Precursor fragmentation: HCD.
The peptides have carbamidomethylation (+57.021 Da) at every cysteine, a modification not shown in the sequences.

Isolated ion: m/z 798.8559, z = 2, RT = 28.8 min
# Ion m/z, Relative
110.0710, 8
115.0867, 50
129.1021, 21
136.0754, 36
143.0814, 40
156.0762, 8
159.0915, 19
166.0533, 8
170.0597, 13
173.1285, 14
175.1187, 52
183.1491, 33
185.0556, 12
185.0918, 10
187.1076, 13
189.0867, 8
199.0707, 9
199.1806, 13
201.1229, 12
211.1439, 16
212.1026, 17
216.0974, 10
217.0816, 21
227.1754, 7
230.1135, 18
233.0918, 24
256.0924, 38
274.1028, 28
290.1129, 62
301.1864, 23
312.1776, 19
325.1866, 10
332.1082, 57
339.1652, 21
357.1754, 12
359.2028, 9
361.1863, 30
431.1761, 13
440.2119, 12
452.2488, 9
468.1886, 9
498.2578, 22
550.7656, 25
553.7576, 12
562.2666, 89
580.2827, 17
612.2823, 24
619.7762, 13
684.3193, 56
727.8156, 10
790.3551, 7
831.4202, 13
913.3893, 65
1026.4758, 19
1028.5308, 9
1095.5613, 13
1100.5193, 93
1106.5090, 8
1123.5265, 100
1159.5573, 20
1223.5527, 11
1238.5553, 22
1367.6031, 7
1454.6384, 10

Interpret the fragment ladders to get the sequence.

Since the precursor at m/z 798.8559 has charge 2+, its neutral mass is 1595.697 Da.

From the C-terminus, the y series, with water plus one proton (19.018) as its origin:
y1 175.1187: +156.1009 = R
y2 312.1776: +137.0589 = H
y3 498.2578: +186.0802 = W
y 1026.4758: +528.2180 = a gap, not read here
y 1123.5265: +97.0507 = P
y 1238.5553: +115.0288 = D
y 1367.6031: +129.0478 = E
y 1454.6384: +87.0353 = S
Last y ion to MH+: 142.07 = a mass that would fit A + A

b series, reading in from the N-terminus, initial value a proton (1.007):
b 143.0814: +142.0741 = a mass that would fit A + A
b 230.1135: +87.0321 = S
b 684.3193: +454.2058 = a gap, not read here
b 913.3893: +229.0700 = a mass that would fit D + N

The complement of y 1026.4758 lies 113.08 from b 684.3193: L/I
The complement of y 498.2578 lies 186.06 from b 913.3893: a mass that would fit W, or A + D, or E + G

Partial sequence: [142.0741]SEDPL[229.0700][186.06]WHR. Mass does not tell L from I, so L stands for either.

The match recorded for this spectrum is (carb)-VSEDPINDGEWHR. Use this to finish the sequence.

142.0741 = (carb)-V (calculated 142.074)
229.0700 = ND (calculated 229.070)
186.06 = GE (calculated 186.064)
Peptide mass: 1595.696 Da (calculated).

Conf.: firm
Fragment annotation: 110.0710: imm. H; 115.0867: a1; 143.0814: b1; 159.0915: imm. W; 175.1187: y1; 183.1491: internal PI-CO; 189.0867: internal SE-CO; 199.0707: internal SE-H2O; 211.1439: internal PI; 212.1026: b2-H2O; 217.0816: internal SE; 230.1135: b2; 312.1776: y2; 325.1866: internal PIN; 332.1082: internal SED; 440.2119: internal DPIN; 498.2578: y3; 553.7576: y9-NH3++; 562.2666: y9++; 619.7762: y10++; 684.3193: b6; 727.8156: y12++; 913.3893: b8; 1026.4758: y8; 1106.5090: y9-NH3; 1123.5265: y9; 1238.5553: y10; 1367.6031: y11; 1454.6384: y12